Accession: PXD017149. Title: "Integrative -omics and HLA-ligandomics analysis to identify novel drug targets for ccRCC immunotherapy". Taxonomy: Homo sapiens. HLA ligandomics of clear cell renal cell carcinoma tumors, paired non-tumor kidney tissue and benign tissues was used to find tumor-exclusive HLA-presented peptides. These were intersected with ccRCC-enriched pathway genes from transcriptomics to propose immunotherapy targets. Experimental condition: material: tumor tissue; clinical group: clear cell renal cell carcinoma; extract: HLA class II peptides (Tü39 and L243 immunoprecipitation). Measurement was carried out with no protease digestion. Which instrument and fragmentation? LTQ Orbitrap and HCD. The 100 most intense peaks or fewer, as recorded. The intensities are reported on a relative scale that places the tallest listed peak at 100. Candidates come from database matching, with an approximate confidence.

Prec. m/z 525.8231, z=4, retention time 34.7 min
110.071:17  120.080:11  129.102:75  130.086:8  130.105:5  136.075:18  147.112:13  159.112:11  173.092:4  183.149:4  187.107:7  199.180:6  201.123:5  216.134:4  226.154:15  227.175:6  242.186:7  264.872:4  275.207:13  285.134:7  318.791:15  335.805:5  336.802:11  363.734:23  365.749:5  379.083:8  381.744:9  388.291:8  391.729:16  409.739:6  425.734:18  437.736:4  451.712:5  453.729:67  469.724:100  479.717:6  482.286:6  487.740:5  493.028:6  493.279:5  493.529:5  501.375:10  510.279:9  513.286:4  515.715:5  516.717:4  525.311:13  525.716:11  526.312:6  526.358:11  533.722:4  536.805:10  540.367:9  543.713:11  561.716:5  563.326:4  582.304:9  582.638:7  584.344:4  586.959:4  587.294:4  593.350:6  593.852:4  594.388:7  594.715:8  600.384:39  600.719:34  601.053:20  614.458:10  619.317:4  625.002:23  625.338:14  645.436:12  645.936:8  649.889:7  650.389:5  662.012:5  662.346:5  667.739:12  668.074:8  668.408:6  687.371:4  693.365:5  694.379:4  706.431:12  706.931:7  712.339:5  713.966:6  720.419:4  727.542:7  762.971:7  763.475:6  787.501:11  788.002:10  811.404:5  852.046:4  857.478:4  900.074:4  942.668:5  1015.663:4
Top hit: VSDPKFHPLHSKIIIIKK
Probability: 99%
Other contenders: none
Precursor error: +0.7 ppm | Explained intensity: 38% | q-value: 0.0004 | Source protein: Insulin-like growth factor-binding protein 3 (IGFBP3, P17936) | Location: 160-177 | Observed mass: 2099.263 Da | Residues the ladder does not order: P4-K5, P8-L9, S11-K12
Interpreted peaks: y1 at 147.112 | y2 at 275.207 | y3 at 388.291 | y4 at 501.375 | y5 at 614.458 | y6 at 727.542 | y8 at 942.668 | y9^2+ at 540.367 | y11^2+ at 645.436 | y12^2+ at 713.966 | y13^2+ at 787.501 | y15^2+ at 900.074 | y15^3+ at 600.384 | y17^3+ at 667.739 | b2 at 187.107 | b7 at 811.404 | b12^2+ at 687.371 | y1-18 at 129.102 | y1-17 at 130.086 | a2 at 159.112 | internal PKFH at 510.279 | internal PLHSK at 563.326 | internal PKFHPL at 720.419 | immonium H at 110.071 | immonium F at 120.080 | y1-18 iso1 at 130.105 | y15^3+ iso1 at 600.719 | y15^3+ iso2 at 601.053 | y11^2+ iso1 at 645.936 | y17^3+ iso1 at 668.074 | y17^3+ iso2 at 668.408 | y13^2+ iso1 at 788.002